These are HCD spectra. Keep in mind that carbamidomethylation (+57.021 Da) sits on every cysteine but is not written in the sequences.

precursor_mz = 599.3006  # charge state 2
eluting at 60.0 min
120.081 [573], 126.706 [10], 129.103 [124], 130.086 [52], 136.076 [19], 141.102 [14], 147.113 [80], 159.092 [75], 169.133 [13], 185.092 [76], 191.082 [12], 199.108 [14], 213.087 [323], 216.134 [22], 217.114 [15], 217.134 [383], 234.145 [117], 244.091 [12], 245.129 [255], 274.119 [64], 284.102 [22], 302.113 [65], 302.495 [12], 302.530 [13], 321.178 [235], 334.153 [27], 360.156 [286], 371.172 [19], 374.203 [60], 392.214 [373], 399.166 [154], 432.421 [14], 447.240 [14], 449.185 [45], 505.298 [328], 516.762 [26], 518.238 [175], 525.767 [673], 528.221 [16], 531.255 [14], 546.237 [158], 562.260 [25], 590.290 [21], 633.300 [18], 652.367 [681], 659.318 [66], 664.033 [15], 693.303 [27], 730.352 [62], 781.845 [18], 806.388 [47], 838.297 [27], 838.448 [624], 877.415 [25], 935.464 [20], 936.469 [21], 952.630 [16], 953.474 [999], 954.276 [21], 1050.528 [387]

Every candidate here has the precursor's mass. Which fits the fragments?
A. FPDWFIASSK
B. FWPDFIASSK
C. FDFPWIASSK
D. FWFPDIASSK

A; FPDWFIASSK. Ion types: b and y; matched: 15 for A, 13 for B, 10 for C and 11 for D.

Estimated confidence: near certain, 99%
Peak labels:
y1 +K 147.11
y2 +S 234.15
y3 +S 321.18
y4 +A 392.21
y5 +I 505.30
y6 +F 652.37
y7 +W 838.45
y8 +D 953.47
y9 +P 1050.53
y9++ 525.77
b2 +FP 245.13
b3 +D 360.16
b4 +W 546.24
b5 +F 693.30
b6 +I 806.39
y1-H2O 129.10
y1-NH3 130.09
y2-H2O 216.13
y4-H2O 374.20
y8-H2O 935.46
y9-H2O++ 516.76
b4-H2O 528.22
a2 217.13
a4 518.24
int(PD-CO) 185.09
int(PD) 213.09
int(DW-CO) 274.12
int(DW) 302.11
int(WF) 334.15
int(PDW) 399.17
int(WFI) 447.24
int(DWF) 449.19
int(PDWFI) 659.32
int(PDWFIA) 730.35
imm F 120.08
imm W 159.09
y8-H2O iso1 936.47